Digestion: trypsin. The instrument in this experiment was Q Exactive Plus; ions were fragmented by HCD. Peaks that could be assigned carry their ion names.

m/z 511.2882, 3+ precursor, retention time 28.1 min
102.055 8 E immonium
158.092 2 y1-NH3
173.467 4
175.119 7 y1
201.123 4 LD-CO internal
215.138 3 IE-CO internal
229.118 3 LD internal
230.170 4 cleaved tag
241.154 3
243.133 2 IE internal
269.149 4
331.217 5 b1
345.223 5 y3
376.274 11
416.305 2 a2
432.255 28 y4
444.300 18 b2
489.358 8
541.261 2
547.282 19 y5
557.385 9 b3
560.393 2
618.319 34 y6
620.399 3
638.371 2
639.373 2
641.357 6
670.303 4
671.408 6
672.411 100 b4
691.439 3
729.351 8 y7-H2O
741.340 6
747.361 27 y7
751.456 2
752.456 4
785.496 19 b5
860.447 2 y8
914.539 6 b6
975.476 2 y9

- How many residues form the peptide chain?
  12 residues in total.

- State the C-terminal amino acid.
  That is arginine (R).

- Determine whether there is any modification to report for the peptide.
  Yes, a TMT 6/10/11-plex tag on the N-terminus.

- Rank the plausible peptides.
  [+229.1629]-TILDIEADSGLR, probability 0.99

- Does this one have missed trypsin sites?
  Zero missed sites.

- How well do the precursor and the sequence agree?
  By calculation the m/z is 511.2892, which means an error of -1.9 ppm.